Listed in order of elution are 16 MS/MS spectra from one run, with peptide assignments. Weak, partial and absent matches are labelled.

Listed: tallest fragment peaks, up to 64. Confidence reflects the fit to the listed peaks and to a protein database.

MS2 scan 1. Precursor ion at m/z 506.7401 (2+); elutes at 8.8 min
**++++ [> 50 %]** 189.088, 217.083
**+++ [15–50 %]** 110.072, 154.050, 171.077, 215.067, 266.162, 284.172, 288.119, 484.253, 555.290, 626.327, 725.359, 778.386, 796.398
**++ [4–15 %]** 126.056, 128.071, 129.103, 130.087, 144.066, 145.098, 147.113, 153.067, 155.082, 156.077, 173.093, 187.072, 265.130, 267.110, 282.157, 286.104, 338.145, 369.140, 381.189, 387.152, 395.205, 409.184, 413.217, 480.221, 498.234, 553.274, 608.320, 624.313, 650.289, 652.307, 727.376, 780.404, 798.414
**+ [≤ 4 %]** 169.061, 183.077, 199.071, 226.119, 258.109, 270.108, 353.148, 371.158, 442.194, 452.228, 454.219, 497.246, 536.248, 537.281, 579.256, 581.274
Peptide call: SES[Dehydrated]TAAAEHK (confidence 90%)
Theoretical neutral mass: 1011.4621 Da
Precursor mass error: +3.5 ppm
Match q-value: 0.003
From protein: Phosphoenolpyruvate carboxykinase [GTP], mitochondrial (PCK2, Q16822)
Peak identities: y_1 at 147.113; y_2 at 284.172; y_3 at 413.217; y_4 at 484.253; y_5 at 555.290; y_6 at 626.327; y_7 at 727.376; y_8 at 796.398; b_2 at 217.083; b_3 at 286.104; b_4 at 387.152; y_1-H2O at 129.103; y_1-NH3 at 130.087; y_2-H2O at 266.162; y_3-H2O at 395.205; y_5-H2O at 537.281; y_6-H2O at 608.320; y_8-H2O at 778.386; y_9-H2O²⁺ at 454.219; b_2-H2O at 199.071; b_4-H2O at 369.140; a_2 at 189.088; a_3 at 258.109; internal TA-CO at 145.098; internal S[Dehydrated]T-H2O at 153.067; internal TA-H2O at 155.082; internal S[Dehydrated]T at 171.077; internal TA at 173.093; internal EH at 267.110; internal AEH at 338.145; internal ES[Dehydrated]TA at 371.158; internal AAEH at 409.184; immonium H at 110.072

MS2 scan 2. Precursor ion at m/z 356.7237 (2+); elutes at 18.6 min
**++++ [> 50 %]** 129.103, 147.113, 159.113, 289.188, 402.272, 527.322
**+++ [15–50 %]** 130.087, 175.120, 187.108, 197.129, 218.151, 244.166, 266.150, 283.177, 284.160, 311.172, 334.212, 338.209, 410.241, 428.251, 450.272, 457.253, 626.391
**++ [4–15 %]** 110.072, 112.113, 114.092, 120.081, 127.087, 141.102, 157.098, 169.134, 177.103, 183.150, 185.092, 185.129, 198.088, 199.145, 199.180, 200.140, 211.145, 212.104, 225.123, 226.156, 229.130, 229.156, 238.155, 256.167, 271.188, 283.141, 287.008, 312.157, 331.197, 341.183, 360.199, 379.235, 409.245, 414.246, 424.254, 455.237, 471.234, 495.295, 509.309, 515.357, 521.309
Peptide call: NT[Dehydrated]IIAAK (confidence 90%)
Theoretical neutral mass: 711.4279 Da
Precursor mass error: +6.9 ppm
Peak identities: y_1 at 147.113; y_2 at 218.151; y_3 at 289.188; y_4 at 402.272; y_5 at 515.357; b_2 at 198.088; b_3 at 311.172; b_4 at 424.254; b_5 at 495.295; y_1-H2O at 129.103; y_1-NH3 at 130.087; y_2-H2O at 200.140; a_3 at 283.177; internal IAA at 256.167

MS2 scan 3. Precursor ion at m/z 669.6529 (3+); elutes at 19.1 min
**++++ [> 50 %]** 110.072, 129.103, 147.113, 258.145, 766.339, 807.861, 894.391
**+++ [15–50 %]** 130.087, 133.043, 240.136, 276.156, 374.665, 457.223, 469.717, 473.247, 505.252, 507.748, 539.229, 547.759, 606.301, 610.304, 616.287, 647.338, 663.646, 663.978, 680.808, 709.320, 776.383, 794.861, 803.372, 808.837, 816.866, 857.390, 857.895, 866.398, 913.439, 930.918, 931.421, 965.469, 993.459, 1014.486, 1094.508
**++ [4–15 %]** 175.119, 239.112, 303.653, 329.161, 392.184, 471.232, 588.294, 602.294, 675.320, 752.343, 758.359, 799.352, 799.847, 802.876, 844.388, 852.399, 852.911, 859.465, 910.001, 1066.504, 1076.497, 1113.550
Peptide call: RNSFTC[Carbamidomethyl]QVTHEGNTVEK (confidence 99%)
Theoretical neutral mass: 2005.9276 Da
Precursor mass error: +4.6 ppm
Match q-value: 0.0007
Peak identities: y_1 at 147.113; y_2 at 276.156; y_6 at 647.338; y_7 at 776.383; y_8 at 913.439; y_8²⁺ at 457.223; y_9 at 1014.486; y_9²⁺ at 507.748; y_10 at 1113.550; b_4 at 505.252; b_5 at 606.301; b_5²⁺ at 303.653; b_6 at 766.339; b_7 at 894.391; b_8 at 993.459; b_9 at 1094.508; b_9²⁺ at 547.759; b_10²⁺ at 616.287; b_11²⁺ at 680.808; b_12²⁺ at 709.320; b_14²⁺ at 816.866; b_15²⁺ at 866.398; b_16²⁺ at 930.918; y_1-H2O at 129.103; y_1-NH3 at 130.087; y_2-H2O at 258.145; b_5-H2O at 588.294; b_6-H2O²⁺ at 374.665; b_9-H2O at 1076.497; b_14-H2O²⁺ at 807.861; b_15-H2O²⁺ at 857.390; a_8 at 965.469; prec-H2O³⁺ at 663.646; prec-NH3³⁺ at 663.978; internal TH at 239.112; immonium H at 110.072; immonium C(cam) at 133.043; b_15-H2O²⁺ M+1 at 857.895; b_16²⁺ M+1 at 931.421

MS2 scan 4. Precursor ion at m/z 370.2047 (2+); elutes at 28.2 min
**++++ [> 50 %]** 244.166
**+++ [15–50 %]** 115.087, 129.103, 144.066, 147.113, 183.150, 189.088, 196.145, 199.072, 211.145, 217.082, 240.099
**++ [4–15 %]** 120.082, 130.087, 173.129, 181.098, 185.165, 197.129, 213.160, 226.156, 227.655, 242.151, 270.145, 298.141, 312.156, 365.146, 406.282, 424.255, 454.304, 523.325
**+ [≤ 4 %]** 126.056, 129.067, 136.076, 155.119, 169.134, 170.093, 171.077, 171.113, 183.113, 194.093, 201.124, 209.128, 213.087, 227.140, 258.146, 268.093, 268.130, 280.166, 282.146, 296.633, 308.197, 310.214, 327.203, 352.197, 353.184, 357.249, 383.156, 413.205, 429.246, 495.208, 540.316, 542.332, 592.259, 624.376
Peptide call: ESS[Dehydrated]PLPK (confidence 85%)
Theoretical neutral mass: 738.3912 Da
Precursor mass error: +4.9 ppm
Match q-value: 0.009
From protein: Zinc finger protein 532 (ZNF532, Q9HCE3)
Peak identities: y_1 at 147.113; y_2 at 244.166; y_3 at 357.249; y_4 at 454.304; y_4²⁺ at 227.655; y_5 at 523.325; b_2 at 217.082; b_4 at 383.156; y_1-H2O at 129.103; y_1-NH3 at 130.087; y_2-H2O at 226.156; y_2-NH3 at 227.140; b_2-H2O at 199.072; b_3-H2O at 268.093; b_4-H2O at 365.146; a_2 at 189.088; internal PL-CO at 183.150; internal PL at 211.145; internal S[Dehydrated]PL at 280.166; internal PLP at 308.197

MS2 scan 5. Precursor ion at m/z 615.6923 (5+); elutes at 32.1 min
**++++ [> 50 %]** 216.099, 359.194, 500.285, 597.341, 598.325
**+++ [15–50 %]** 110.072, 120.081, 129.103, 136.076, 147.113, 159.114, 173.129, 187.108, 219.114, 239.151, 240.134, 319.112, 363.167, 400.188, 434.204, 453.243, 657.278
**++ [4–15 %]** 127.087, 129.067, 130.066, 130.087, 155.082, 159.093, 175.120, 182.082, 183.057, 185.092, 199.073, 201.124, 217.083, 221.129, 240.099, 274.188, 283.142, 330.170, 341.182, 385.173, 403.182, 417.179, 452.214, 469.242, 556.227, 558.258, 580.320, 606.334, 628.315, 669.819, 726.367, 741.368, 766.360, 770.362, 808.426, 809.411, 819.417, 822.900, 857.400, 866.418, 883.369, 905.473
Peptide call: unknown

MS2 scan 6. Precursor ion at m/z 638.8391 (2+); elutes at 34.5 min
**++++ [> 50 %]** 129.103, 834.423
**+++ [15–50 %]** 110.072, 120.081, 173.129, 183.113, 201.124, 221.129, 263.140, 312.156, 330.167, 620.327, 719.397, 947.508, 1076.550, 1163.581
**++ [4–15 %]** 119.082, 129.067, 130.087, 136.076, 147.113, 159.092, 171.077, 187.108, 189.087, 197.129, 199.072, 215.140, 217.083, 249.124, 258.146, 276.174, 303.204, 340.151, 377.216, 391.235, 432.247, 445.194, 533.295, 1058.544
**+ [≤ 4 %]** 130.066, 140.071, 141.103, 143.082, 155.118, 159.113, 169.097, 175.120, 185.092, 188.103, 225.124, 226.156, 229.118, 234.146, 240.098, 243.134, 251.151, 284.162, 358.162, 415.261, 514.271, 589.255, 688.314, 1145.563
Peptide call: LSEIDVSSE[Methyl]GVK (confidence 55%)
Peak identities: y_1 at 147.113; y_3 at 303.204; y_5 at 533.295; y_6 at 620.327; y_7 at 719.397; y_8 at 834.423; y_9 at 947.508; y_10 at 1076.550; y_11 at 1163.581; b_2 at 201.124; b_3 at 330.167; y_1-H2O at 129.103; y_1-NH3 at 130.087; y_10-H2O at 1058.544; y_11-H2O at 1145.563; b_2-H2O at 183.113; b_3-H2O at 312.156; a_2 at 173.129; internal VS-CO at 159.113; internal VS-H2O at 169.097; internal VS at 187.108; internal SE-CO at 189.087; internal SE-H2O at 199.072; internal EI-CO at 215.140; internal SE at 217.083; internal EI-H2O at 225.124; internal ID at 229.118; internal EI at 243.134; internal EID-H2O at 340.151; internal EID at 358.162; internal SEID at 445.194

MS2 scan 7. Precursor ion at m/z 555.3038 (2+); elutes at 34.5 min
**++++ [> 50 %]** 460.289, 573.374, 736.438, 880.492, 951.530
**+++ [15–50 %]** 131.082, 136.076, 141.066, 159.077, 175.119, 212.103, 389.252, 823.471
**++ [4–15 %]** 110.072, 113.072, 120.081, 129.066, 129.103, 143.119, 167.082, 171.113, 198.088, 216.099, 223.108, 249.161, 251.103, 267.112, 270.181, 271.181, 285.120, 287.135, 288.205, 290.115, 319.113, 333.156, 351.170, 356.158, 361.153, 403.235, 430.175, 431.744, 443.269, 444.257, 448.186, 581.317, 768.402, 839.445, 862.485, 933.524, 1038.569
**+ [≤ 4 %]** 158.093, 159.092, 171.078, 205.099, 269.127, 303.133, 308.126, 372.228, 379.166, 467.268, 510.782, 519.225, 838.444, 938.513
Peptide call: none found

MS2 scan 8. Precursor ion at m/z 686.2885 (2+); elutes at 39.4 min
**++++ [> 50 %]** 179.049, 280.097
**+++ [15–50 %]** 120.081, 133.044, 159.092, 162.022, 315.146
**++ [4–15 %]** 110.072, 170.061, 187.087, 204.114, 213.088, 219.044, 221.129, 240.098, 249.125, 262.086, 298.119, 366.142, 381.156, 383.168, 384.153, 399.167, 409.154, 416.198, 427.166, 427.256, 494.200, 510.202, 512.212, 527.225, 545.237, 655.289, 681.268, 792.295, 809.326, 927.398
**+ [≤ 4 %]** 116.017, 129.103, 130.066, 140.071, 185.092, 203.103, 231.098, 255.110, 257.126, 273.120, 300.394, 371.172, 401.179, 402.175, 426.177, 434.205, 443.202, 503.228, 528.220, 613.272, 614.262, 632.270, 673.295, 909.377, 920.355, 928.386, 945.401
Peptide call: ETWQQGNTFTC[Carbamidomethyl] (confidence 99%)
Theoretical neutral mass: 1370.5561 Da
Precursor mass error: +4.6 ppm
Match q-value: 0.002
Peak identities: y_1 at 179.049; y_2 at 280.097; y_3 at 427.166; b_2 at 231.098; b_4 at 545.237; b_5 at 673.295; b_8 at 945.401; y_2-H2O at 262.086; y_3-H2O at 409.154; y_4-H2O at 510.202; y_6-H2O at 681.268; y_7-H2O at 809.326; b_2-H2O at 213.088; b_3-H2O at 399.167; b_4-H2O at 527.225; b_5-H2O at 655.289; b_8-H2O at 927.398; b_8-NH3 at 928.386; a_2 at 203.103; internal TF-CO at 221.129; internal TF at 249.125; internal GNT-H2O at 255.110; internal QQ at 257.126; internal GNT at 273.120; internal WQ at 315.146; internal QGNT at 401.179; internal TWQ at 416.198; internal WQQ at 443.202; immonium F at 120.081; immonium C(cam) at 133.044; immonium W at 159.092

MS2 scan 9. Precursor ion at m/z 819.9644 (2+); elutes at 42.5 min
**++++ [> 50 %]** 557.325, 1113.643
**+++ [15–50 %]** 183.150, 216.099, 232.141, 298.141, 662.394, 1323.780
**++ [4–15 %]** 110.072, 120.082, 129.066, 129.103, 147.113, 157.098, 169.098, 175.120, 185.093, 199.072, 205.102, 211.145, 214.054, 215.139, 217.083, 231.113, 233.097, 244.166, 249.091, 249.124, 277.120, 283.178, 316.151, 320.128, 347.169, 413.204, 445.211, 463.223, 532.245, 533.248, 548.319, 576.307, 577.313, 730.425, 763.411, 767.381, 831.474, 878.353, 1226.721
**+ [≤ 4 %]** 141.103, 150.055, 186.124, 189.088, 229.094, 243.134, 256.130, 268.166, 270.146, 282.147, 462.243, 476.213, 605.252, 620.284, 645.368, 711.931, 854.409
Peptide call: DTVPIPK[Carbamidomethyl]TGLSQLGR (confidence 75%)
Peak identities: y_1 at 175.120; y_2 at 232.141; y_7 at 730.425; y_8 at 831.474; y_10 at 1113.643; y_10²⁺ at 557.325; y_11 at 1226.721; y_12 at 1323.780; y_12²⁺ at 662.394; y_13²⁺ at 711.931; b_2 at 217.083; b_3 at 316.151; b_4 at 413.204; y_10-H2O²⁺ at 548.319; b_2-H2O at 199.072; b_3-H2O at 298.141; a_2 at 189.088; internal PI-CO at 183.150; internal PI at 211.145; internal SQ at 216.099; internal PK[Carbamidomethyl] at 283.178

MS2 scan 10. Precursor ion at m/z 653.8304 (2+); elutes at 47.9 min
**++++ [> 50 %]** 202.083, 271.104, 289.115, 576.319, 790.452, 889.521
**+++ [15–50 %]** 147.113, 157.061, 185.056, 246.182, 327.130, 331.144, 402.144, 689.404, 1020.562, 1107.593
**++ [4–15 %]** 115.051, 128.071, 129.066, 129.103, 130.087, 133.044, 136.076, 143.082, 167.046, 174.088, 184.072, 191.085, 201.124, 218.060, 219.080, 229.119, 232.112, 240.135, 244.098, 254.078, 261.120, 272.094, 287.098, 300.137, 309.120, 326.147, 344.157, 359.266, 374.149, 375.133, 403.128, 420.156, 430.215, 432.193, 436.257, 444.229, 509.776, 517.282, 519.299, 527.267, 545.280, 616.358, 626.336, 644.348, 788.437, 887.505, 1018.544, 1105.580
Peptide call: SNS[Dehydrated]M[Oxidation]VTLGC[Carbamidomethyl]LVK (confidence 85%)
Theoretical neutral mass: 1305.6421 Da
Precursor mass error: +3.2 ppm
Peak identities: y_1 at 147.113; y_2 at 246.182; y_3 at 359.266; y_4 at 519.299; y_5 at 576.319; y_6 at 689.404; y_7 at 790.452; y_8 at 889.521; y_10 at 1105.580; b_2 at 202.083; b_3 at 271.104; y_1-H2O at 129.103; y_1-NH3 at 130.087; y_8-H2O²⁺ at 436.257; y_9-H2O at 1018.544; y_9-H2O²⁺ at 509.776; b_2-H2O at 184.072; b_2-NH3 at 185.056; b_3-NH3 at 254.078; a_2 at 174.088; internal VT at 201.124; internal GC[Carbamidomethyl] at 218.060; internal LGC[Carbamidomethyl] at 331.144; internal GC[Carbamidomethyl]LV at 430.215; internal TLGC[Carbamidomethyl] at 432.193; internal LGC[Carbamidomethyl]L at 444.229; immonium C(cam) at 133.044

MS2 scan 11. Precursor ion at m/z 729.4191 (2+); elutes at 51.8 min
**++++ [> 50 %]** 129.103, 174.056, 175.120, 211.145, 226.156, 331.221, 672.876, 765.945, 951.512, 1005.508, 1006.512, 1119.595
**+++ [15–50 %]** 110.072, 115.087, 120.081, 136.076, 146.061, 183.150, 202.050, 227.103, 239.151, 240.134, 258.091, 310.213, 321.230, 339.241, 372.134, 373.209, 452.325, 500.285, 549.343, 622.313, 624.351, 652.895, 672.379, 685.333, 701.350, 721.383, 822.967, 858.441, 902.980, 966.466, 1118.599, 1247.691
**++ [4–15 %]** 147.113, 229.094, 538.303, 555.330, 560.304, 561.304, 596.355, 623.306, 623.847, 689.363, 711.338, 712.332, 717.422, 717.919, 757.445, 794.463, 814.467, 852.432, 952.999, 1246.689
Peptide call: LPKIFHVNWFR isolated at M+1 (confidence 99%)
Theoretical neutral mass: 1455.8139 Da
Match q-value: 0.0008
From protein: Phosphoenolpyruvate carboxykinase, cytosolic [GTP] (PCK1, P35558)
Peak identities: y_1 at 175.120; y_4 at 622.313; y_5 at 721.383; y_6 at 858.441; y_7 at 1005.508; y_8 at 1118.599; y_9 at 1246.689; y_9²⁺ at 623.847; y_10²⁺ at 672.379; b_2 at 211.145; b_3 at 339.241; b_4 at 452.325; b_3-H2O at 321.230; a_2 at 183.150; immonium H at 110.072; immonium F at 120.081; y_9²⁺ M+1 at 624.351; y_10²⁺ M+1 at 672.876; y_7 M+1 at 1006.512; y_8 M+1 at 1119.595; y_9 M+1 at 1247.691

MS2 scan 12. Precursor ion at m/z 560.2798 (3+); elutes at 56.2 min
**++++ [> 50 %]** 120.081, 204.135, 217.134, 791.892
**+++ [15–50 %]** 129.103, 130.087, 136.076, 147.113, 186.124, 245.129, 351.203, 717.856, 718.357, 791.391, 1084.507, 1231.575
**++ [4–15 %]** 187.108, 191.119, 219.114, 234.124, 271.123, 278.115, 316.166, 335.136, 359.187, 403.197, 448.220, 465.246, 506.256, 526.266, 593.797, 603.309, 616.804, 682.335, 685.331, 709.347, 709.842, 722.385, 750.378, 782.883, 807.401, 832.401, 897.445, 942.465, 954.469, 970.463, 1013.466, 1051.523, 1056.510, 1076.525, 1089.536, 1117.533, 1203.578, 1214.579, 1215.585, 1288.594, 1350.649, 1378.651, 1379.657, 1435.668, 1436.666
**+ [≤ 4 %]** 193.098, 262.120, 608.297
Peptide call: PFAMRPFFGYNFGK (confidence 99%)
Theoretical neutral mass: 1677.8126 Da
Precursor mass error: +3.0 ppm
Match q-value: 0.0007
From protein: Phosphoenolpyruvate carboxykinase, cytosolic [GTP] (PCK1, P35558)
Peak identities: y_1 at 147.113; y_2 at 204.135; y_3 at 351.203; y_4 at 465.246; y_6 at 685.331; y_7 at 832.401; y_9 at 1076.525; y_11²⁺ at 682.335; y_12²⁺ at 717.856; y_13²⁺ at 791.391; b_2 at 245.129; b_3 at 316.166; b_5 at 603.309; b_9 at 1051.523; b_9²⁺ at 526.266; b_10 at 1214.579; y_1-H2O at 129.103; y_1-NH3 at 130.087; y_2-H2O at 186.124; y_2-NH3 at 187.108; y_4-NH3 at 448.220; y_10-NH3²⁺ at 608.297; y_12-NH3²⁺ at 709.347; y_13-NH3²⁺ at 782.883; a_2 at 217.134; internal FA-CO at 191.119; internal FA at 219.114; internal NF-CO at 234.124; internal NF at 262.120; internal YN at 278.115; internal GYN at 335.136; internal AMR at 359.187; internal FAMR at 506.256; immonium F at 120.081; immonium Y at 136.076; y_12²⁺ M+1 at 718.357; y_13²⁺ M+1 at 791.892; b_10 M+1 at 1215.585

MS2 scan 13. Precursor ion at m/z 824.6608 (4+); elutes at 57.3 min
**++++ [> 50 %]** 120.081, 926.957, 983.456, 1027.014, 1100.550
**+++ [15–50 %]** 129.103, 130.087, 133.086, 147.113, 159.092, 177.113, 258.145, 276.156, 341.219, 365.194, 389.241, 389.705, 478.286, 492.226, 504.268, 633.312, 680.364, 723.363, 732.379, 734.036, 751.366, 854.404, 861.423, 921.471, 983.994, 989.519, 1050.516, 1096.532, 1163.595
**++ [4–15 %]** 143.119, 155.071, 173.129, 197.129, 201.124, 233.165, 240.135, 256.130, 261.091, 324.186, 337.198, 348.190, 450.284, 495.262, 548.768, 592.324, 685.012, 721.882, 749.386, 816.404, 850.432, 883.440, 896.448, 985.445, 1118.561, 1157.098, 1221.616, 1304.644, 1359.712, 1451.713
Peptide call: GLGHINMMELFSISK[Carbamidomethyl]EFWEKEVEDIEK (confidence 65%); or GLGHINMMELFSISKE[Carbamidomethyl]FWEKEVEDIEK (confidence 10%)
Localization is not certain.
Peak identities for the first candidate: y_1 at 147.113; y_2 at 276.156; y_3 at 389.241; y_4 at 504.268; y_5 at 633.312; y_6 at 732.379; y_7 at 861.423; y_8 at 989.519; y_8²⁺ at 495.262; y_9 at 1118.561; y_10 at 1304.644; y_11 at 1451.713; y_13²⁺ at 883.440; y_14²⁺ at 926.957; y_16²⁺ at 1027.014; y_16³⁺ at 685.012; y_17²⁺ at 1100.550; y_17³⁺ at 734.036; y_18²⁺ at 1157.098; y_19²⁺ at 1221.616; b_4 at 365.194; b_6 at 592.324; b_7 at 723.363; b_8 at 854.404; b_9 at 983.456; b_9²⁺ at 492.226; b_10 at 1096.532; b_10²⁺ at 548.768; b_26³⁺ at 1050.516; y_1-H2O at 129.103; y_1-NH3 at 130.087; y_2-H2O at 258.145; a_2 at 143.119; a_4 at 337.198; internal SI-CO at 173.129; internal SI at 201.124; internal ME at 261.091; internal LFS at 348.190; immonium F at 120.081; immonium W at 159.092

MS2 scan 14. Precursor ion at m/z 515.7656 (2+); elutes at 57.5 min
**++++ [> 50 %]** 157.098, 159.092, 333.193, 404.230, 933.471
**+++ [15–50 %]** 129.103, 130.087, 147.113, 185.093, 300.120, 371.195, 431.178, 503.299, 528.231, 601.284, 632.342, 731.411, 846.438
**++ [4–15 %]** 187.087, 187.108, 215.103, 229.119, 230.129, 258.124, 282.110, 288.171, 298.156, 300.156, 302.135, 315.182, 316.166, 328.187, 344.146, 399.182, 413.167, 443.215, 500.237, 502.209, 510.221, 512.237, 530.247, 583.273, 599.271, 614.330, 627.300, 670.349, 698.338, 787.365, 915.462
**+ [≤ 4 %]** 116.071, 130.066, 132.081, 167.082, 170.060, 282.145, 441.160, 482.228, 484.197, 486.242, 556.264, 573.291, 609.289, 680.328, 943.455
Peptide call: PSDVEVAWK (confidence 99%)
Theoretical neutral mass: 1029.5131 Da
Precursor mass error: +3.4 ppm
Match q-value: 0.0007
Peak identities: y_1 at 147.113; y_2 at 333.193; y_3 at 404.230; y_4 at 503.299; y_5 at 632.342; y_6 at 731.411; y_7 at 846.438; y_8 at 933.471; b_2 at 185.093; b_3 at 300.120; b_5 at 528.231; b_6 at 627.300; b_7 at 698.338; y_1-H2O at 129.103; y_1-NH3 at 130.087; y_2-H2O at 315.182; y_2-NH3 at 316.166; y_5-H2O at 614.330; y_8-H2O at 915.462; b_2-H2O at 167.082; b_3-H2O at 282.110; b_5-H2O at 510.221; b_6-H2O at 609.289; b_7-H2O at 680.328; a_2 at 157.098; a_5 at 500.237; internal DV-CO at 187.108; internal DV at 215.103; internal VE at 229.119; internal AW-CO at 230.129; internal AW at 258.124; internal EVA-H2O at 282.145; internal EVA at 300.156; internal SDV at 302.135; internal VEV at 328.187; internal DVE at 344.146; internal SDVE at 431.178; internal DVEV at 443.215; immonium W at 159.092

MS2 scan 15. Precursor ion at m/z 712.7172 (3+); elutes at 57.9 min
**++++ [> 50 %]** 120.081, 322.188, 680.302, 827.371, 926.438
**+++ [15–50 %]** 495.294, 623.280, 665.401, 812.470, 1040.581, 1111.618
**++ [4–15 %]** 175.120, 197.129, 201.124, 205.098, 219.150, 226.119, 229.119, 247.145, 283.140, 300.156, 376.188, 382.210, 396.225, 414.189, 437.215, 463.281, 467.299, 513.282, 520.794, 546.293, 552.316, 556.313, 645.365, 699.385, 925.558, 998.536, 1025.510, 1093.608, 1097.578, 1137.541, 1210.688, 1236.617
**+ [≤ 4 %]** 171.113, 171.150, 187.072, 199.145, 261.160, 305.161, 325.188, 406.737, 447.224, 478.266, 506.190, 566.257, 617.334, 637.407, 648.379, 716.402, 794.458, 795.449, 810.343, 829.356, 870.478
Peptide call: unidentified

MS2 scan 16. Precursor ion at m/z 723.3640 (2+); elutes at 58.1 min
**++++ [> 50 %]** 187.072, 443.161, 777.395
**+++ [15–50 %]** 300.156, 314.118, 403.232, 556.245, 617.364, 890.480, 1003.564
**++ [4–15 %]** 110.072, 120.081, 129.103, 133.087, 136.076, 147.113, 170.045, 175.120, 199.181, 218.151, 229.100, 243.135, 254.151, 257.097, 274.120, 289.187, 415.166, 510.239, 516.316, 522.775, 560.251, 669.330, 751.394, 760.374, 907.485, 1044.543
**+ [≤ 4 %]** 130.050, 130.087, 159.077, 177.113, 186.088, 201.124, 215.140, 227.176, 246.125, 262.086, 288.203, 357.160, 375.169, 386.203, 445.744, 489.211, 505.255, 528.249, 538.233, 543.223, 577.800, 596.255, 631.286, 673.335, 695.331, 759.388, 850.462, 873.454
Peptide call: SWQHGVFVGAAMR (confidence 85%)
Theoretical neutral mass: 1444.7034 Da
Precursor mass error: +7.0 ppm
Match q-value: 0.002
From protein: Phosphoenolpyruvate carboxykinase, cytosolic [GTP] (PCK1, P35558)
Peak identities: y_1 at 175.120; y_5 at 505.255; y_7 at 751.394; y_8 at 850.462; y_9 at 907.485; y_10 at 1044.543; y_10²⁺ at 522.775; b_2 at 274.120; b_5 at 596.255; b_6 at 695.331; a_2 at 246.125; immonium H at 110.072; immonium F at 120.081

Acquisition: The sample comes from Homo sapiens. Proteolytic enzyme: trypsin. Note that the data were acquired on Q Exactive with HCD fragmentation.